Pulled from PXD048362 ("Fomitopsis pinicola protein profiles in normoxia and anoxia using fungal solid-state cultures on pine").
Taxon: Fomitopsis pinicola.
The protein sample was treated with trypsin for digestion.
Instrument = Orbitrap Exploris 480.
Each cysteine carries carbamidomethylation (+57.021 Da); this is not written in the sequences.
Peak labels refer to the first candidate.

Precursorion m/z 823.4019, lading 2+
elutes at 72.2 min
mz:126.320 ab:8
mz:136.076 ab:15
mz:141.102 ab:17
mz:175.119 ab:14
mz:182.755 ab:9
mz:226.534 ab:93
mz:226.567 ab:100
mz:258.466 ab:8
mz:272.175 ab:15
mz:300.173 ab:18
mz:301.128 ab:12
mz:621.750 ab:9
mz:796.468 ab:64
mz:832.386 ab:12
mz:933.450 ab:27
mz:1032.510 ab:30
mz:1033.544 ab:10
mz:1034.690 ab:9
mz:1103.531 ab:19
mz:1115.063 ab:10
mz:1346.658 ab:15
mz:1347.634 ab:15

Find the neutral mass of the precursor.
A neutral mass of 1644.789 Da follows from (m/z − 1.00728) × 2.

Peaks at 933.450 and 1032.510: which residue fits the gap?
The residue matching the gap of 99.060 is valine (V), residue mass 99.068.

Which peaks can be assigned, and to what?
{"y1": 175.119, "y6": 832.386, "y7": 933.450, "y8": 1032.510, "y9": 1103.531, "y11": 1346.658, "b2": 300.173, "a2": 272.175}

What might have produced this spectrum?
LWNEAVTNWEVER (99%)

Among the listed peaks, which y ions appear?
y1, y6, y7, y8, y9 and y11.

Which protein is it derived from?
Glutamine synthetase/guanido kinase (DAEQUDRAFT_666064, A0A165RYD5, Daedalea quercina), residues 467 to 479; the same sequence is also encoded elsewhere (other genes: 1).